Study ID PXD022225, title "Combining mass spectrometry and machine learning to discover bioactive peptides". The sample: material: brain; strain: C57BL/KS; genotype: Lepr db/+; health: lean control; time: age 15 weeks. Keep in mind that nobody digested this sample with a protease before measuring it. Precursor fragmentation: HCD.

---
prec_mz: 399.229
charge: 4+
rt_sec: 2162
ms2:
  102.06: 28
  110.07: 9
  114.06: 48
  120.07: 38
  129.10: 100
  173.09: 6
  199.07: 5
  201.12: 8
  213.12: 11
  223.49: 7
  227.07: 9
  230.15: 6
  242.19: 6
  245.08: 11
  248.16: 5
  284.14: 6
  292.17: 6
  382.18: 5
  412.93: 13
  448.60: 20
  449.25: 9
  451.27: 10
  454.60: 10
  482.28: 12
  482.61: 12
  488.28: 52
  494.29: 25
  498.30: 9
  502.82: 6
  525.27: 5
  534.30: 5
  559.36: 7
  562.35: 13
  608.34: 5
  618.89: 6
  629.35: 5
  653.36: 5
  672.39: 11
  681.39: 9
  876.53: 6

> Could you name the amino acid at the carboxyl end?
T (threonine).

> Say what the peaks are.
120.07 y1, 248.16 y2, 525.27 y4, 653.36 y5, 498.30 y8++, 562.35 y9++, 618.89 y10++, 412.93 y10+++, 451.27 y11+++, 494.29 y12+++, 114.06 b1, 102.06 y1-H2O, 230.15 y2-H2O, 876.53 y7-H2O, 534.30 int KNYK

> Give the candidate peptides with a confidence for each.
1) [+42.0106]-AEDIKTKIKNYKT, 0.99